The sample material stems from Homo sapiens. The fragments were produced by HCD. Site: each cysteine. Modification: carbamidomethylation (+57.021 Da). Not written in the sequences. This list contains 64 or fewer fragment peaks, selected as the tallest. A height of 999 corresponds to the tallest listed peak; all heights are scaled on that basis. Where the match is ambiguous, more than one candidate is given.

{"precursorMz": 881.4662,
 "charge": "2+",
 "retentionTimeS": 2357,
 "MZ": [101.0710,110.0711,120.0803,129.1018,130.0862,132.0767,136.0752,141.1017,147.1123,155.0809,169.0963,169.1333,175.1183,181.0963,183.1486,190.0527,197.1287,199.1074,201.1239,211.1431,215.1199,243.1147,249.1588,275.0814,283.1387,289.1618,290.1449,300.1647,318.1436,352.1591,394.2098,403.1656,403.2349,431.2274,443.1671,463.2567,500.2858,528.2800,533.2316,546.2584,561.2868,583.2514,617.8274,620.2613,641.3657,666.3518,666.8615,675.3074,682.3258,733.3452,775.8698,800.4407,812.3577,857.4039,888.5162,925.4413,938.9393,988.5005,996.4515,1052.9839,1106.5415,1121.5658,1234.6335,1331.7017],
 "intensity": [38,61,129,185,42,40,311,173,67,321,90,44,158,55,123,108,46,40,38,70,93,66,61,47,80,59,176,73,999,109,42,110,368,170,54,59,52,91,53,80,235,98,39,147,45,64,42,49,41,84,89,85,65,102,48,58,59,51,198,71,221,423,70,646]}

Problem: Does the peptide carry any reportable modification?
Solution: No, nothing to report.

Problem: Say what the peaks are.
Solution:
175.1183: y1 +R
289.1618: y2 +N
546.2584: y5 +GAE
675.3074: y6 +E
812.3577: y7 +H
925.4413: y8 +L
1121.5658: y10 +PV
561.2868: y10^2
617.8274: y11^2 +I
1331.7017: y12 +P
666.3518: y12^2
155.0809: b2 +PG
318.1436: b3 +Y
431.2274: b4 +I
528.2800: b5 +P
641.3657: b6 +I
403.2349: a4
500.2858: a5
169.1333: internal PV-CO
183.1486: internal IP-CO
197.1287: internal PV
211.1431: internal IP
110.0711: imm H
136.0752: imm Y

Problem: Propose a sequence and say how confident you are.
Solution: PGYIPIPVLHEGAENR (confidence 0.99)

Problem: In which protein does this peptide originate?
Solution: BAG family molecular chaperone regulator 3 (BAG3, O95817), residues 91 to 106.